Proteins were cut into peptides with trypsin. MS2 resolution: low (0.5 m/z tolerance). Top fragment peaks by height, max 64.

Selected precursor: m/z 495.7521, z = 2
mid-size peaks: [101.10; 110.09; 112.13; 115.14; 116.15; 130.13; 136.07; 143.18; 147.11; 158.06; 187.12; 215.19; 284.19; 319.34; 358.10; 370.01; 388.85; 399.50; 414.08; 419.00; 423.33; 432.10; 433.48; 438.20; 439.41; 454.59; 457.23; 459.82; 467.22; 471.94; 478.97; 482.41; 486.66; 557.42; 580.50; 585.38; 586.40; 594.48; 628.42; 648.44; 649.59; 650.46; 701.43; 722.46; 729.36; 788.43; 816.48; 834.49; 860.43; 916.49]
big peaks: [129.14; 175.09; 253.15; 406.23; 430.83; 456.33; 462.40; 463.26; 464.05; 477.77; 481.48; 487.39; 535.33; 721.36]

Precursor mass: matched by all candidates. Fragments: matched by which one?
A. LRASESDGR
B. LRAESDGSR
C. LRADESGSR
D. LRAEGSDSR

C, peptide LRADESGSR. Count the b and y ions that match: 6 for A, 8 for B, 11 for C and 7 for D.

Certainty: 99%
Peak assignments:
721.36,y7
175.09,y1
456.33,b4
535.33,y5
253.15,b2-NH3
406.23,y4
486.66,precursor-H2O²⁺
650.46,y6
729.36,b7
722.46,y7+i
860.43,y8-NH3
585.38,b5
457.23,b4+i
816.48,b8
319.34,y3
701.43,a7